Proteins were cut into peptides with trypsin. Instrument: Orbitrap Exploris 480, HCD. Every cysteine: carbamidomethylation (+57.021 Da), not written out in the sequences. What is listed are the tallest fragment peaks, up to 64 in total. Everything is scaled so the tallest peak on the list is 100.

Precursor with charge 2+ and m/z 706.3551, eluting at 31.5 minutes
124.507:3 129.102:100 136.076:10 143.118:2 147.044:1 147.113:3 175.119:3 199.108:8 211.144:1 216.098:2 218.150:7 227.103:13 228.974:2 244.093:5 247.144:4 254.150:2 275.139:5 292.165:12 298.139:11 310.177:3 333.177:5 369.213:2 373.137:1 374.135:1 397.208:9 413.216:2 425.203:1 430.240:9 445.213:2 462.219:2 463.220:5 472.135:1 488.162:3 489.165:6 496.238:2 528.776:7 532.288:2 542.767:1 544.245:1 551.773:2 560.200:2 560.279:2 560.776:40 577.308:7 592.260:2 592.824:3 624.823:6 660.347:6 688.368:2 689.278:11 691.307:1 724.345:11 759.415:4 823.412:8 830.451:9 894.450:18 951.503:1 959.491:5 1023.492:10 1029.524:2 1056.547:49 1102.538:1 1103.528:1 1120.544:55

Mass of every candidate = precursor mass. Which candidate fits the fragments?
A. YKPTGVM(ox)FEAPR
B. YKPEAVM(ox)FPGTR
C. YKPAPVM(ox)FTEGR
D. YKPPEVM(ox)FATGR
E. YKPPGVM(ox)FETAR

Choice B, YKPEAVM(ox)FPGTR. Matched b and y ions stand at 6 for A, 12 for B, 6 for C, 6 for D and 6 for E.

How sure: 0.99
What each peak is: 1120.544 is y10, 1056.547 is y10-CH4SO, 560.776 is y10++, 894.450 is y8, 292.165 is b2, 298.139 is PEA internal, 724.345 is y6, 1023.492 is y9, 136.076 is Y immonium, 430.240 is y4, 830.451 is y8-CH4SO, 397.208 is PEAV internal, 823.412 is y7, 528.776 is y10-CH4SO++, 577.308 is y5, 660.347 is y6-CH4SO, 624.823 is y11++, 275.139 is b2-NH3, 959.491 is y9-CH4SO, 759.415 is y7-CH4SO, 175.119 is y1, 592.824 is y11-CH4SO++, 688.368 is b6, 413.216 is y4-NH3, 560.279 is y5-NH3, 551.773 is y10-H2O++, 544.245 is PEAVM(ox) internal, 1103.528 is y10-NH3, 1102.538 is y10-H2O, 691.307 is PEAVM(ox)F internal